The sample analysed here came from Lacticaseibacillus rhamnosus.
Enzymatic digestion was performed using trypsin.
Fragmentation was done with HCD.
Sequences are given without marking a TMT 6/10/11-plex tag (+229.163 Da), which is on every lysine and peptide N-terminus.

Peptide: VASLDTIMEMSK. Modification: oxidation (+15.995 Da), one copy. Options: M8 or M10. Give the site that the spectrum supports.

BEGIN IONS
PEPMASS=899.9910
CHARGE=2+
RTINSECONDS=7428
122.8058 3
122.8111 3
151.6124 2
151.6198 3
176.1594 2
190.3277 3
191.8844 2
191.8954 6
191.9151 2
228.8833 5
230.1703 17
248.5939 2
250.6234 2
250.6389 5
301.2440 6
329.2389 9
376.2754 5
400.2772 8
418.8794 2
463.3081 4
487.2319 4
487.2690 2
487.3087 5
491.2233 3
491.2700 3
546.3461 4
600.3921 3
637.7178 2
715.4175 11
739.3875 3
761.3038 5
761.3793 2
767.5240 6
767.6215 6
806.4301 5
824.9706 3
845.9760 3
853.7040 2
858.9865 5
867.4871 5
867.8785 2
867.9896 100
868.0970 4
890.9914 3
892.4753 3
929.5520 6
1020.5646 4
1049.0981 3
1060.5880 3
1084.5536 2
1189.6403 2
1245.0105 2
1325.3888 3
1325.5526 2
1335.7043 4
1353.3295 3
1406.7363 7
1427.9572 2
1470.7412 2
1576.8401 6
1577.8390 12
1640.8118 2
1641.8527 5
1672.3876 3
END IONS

A modification at M10 accounts for y4 at 739.3875, b8 at 1060.5880 and b9 at 1189.6403, whereas one at M8 does not. Position of the modification: M10. Written out: VASLDTIMEM(ox)SK.

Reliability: firm
Annotated peaks: 230.17 = whole tag, 301.24 = a1, 329.24 = b1, 376.28 = y1, 400.28 = b2, 463.31 = y2, 487.31 = b3, 546.35 = y3-64, 600.39 = b4, 715.42 = b5, 739.39 = y4, 806.43 = y5-64, 867.99 = parent-64^2+, 890.99 = parent-18^2+, 929.55 = b7, 1020.56 = y7-64, 1060.59 = b8, 1084.55 = y7, 1189.64 = b9, 1335.70 = y10-64, 1406.74 = y11-64, 1470.74 = y11